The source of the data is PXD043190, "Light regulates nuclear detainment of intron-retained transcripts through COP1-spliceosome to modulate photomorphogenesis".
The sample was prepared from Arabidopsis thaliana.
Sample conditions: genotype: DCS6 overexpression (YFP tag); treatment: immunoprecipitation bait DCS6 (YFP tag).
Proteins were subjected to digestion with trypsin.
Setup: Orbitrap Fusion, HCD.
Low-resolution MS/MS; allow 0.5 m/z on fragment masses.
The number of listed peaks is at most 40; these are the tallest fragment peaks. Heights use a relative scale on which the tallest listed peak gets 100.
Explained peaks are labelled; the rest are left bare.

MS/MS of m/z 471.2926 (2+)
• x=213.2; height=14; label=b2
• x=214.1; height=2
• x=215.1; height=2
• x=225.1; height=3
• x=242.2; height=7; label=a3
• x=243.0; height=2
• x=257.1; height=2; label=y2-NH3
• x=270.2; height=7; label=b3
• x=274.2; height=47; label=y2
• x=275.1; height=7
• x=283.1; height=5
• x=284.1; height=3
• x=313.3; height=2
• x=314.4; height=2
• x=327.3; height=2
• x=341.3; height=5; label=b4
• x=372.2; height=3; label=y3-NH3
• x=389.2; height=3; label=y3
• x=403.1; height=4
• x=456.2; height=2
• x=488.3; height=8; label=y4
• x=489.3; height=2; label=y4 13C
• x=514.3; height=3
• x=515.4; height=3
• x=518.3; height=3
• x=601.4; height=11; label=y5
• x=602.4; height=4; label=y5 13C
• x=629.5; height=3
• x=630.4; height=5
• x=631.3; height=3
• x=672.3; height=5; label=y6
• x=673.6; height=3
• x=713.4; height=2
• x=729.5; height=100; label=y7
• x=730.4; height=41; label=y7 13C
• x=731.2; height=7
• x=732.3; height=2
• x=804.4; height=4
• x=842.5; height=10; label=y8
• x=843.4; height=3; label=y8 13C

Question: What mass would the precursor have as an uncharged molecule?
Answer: It is 940.571 Da, since (m/z − 1.00728) × 2 gives that value.

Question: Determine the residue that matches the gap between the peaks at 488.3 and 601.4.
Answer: The residue matching the gap of 113.1 is leucine or isoleucine (L/I), residue mass 113.1.

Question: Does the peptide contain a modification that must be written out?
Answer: The answer is no.

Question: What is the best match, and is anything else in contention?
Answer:
  VIGAIVDVR (confidence 99%)

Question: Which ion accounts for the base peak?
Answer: That's y7 at m/z 729.5, in other words the last 7 residues (GAIVDVR), charge 1+.

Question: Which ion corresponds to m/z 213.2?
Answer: Assignment for m/z 213.2: b2, i.e. the first 2 residues (VI), charge 1+.